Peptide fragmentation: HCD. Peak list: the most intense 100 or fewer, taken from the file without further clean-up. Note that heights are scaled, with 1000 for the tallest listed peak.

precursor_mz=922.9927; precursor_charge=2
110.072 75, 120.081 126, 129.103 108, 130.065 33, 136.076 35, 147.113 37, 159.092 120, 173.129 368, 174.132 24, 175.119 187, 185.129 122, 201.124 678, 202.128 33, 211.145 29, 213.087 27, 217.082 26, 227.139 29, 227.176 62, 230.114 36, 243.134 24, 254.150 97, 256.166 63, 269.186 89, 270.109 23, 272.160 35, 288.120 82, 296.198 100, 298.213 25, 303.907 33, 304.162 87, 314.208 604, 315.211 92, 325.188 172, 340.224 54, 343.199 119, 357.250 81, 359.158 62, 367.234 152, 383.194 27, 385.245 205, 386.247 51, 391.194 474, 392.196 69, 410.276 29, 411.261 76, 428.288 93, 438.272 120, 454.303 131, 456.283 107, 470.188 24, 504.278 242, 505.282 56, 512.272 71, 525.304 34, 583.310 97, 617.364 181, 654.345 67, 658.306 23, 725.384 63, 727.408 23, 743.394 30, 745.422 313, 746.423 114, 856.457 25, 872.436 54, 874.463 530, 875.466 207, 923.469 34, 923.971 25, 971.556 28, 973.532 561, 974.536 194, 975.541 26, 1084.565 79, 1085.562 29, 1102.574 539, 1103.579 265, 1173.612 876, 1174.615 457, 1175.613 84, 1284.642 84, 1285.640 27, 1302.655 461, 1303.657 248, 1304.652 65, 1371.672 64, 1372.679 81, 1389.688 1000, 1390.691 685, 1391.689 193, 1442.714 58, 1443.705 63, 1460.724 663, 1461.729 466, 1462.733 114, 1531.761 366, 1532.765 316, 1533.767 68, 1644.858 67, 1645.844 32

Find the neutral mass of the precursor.
Neutral mass = 2 × (m/z − 1.00728) = 1843.971 Da.

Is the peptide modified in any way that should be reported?
No reportable modification.

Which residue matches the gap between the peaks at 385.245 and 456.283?
The spacing of 71.038 matches alanine (A), whose residue mass is 71.037.

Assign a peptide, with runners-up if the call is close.
SLLAASEAEVEQLLSER (probable, 90%)

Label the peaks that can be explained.
| m/z | ion |
|---|---|
| 173.13 | a2 |
| 174.13 | a2 M+1 |
| 175.12 | y1 |
| 185.13 | int LA |
| 201.12 | b2 |
| 202.13 | b2 M+1 |
| 217.08 | int SE |
| 227.18 | int LL |
| 230.11 | int AAS |
| 256.17 | int LAA |
| 270.11 | int ASE-18 |
| 288.12 | int ASE |
| 296.20 | b3-18 |
| 298.21 | int LLA |
| 304.16 | y2 |
| 314.21 | b3 |
| 315.21 | b3 M+1 |
| 343.20 | int LAAS |
| 357.25 | a4 |
| 359.16 | int AASE |
| 367.23 | b4-18 |
| 385.25 | b4 |
| 386.25 | b4 M+1 |
| 391.19 | y3 |
| 392.20 | y3 M+1 |
| 428.29 | a5 |
| 438.27 | b5-18 |
| 456.28 | b5 |
| 504.28 | y4 |
| 505.28 | y4 M+1 |
| 525.30 | b6-18 |
| 617.36 | y5 |
| 654.35 | b7-18 |
| 725.38 | b8-18 |
| 727.41 | y6-18 |
| 743.39 | b8 |
| 745.42 | y6 |
| 746.42 | y6 M+1 |
| 856.46 | y7-18 |
| 872.44 | b9 |
| 874.46 | y7 |
| 875.47 | y7 M+1 |
| 973.53 | y8 |
| 974.54 | y8 M+1 |
| 975.54 | y8 M+2 |
| 1084.57 | y9-18 |
| 1085.56 | y9-18 M+1 |
| 1102.57 | y9 |
| 1103.58 | y9 M+1 |
| 1173.61 | y10 |
| 1174.62 | y10 M+1 |
| 1175.61 | y10 M+2 |
| 1284.64 | y11-18 |
| 1285.64 | y11-18 M+1 |
| 1302.66 | y11 |
| 1303.66 | y11 M+1 |
| 1304.65 | y11 M+2 |
| 1371.67 | y12-18 |
| 1372.68 | y12-18 M+1 |
| 1389.69 | y12 |
| 1390.69 | y12 M+1 |
| 1391.69 | y12 M+2 |
| 1442.71 | y13-18 |
| 1443.71 | y13-17 |
| 1460.72 | y13 |
| 1461.73 | y13 M+1 |
| 1462.73 | y13 M+2 |
| 1531.76 | y14 |
| 1532.77 | y14 M+1 |
| 1533.77 | y14 M+2 |
| 1644.86 | y15 |

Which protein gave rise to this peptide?
Legumain (LGMN, Q99538), residues 354 to 370.

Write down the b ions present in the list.
b2, b3, b4, b5, b8 and b9.